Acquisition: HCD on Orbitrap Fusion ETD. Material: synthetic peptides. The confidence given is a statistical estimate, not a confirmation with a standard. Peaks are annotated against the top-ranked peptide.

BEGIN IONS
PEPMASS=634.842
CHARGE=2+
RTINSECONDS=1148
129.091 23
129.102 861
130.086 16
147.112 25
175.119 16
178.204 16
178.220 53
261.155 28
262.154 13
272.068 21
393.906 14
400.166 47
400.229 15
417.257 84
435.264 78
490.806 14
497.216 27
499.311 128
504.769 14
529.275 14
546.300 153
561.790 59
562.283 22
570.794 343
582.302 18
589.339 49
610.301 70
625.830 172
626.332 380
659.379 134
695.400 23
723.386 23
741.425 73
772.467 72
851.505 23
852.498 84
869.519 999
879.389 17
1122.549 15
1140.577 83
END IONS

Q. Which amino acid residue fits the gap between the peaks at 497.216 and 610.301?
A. That is a gap of 113.085, so it matches leucine or isoleucine (L/I) (residue mass 113.084).

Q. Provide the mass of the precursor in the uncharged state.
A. The expression (m/z − 1.00728) × 2 evaluates to 1267.669 Da.

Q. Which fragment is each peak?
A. y1 +K (147.112); y2 +N (261.155); y3 +R (417.257); y4 +E (546.300); y5 +L (659.379); y6 +L (772.467); y7 +P (869.519); y7^2 (435.264); y8^2 +K (499.311); b2 +[Gln->pyro-Glu]-QC[Carbamidomethyl] (272.068); b3 +K (400.166); b4 +P (497.216); b5 +L (610.301); b6 +L (723.386); b8^2 +ER (504.769); b9^2 +N (561.790); y1-H2O (129.102); y1-NH3 (130.086); y3-NH3 (400.229); y4-NH3 (529.275); y7-H2O (851.505); y7-NH3 (852.498); a5 (582.302); a6 (695.400); precursor-H2O^2 (625.830); precursor-NH3^2 (626.332); b9^2 13C (562.283)

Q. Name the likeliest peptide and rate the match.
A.
1) [Gln->pyro-Glu]-QC[Carbamidomethyl]KPLLERNK: 99%

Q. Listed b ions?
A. b2, b3, b4, b5, b6, b8 and b9.

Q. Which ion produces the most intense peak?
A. That's y7 at m/z 869.519, in other words the last 7 residues (PLLERNK), charge 1+.

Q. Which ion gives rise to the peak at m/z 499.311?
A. At m/z 499.311: y8^2, corresponding to the last 8 residues (KPLLERNK), charge 2+.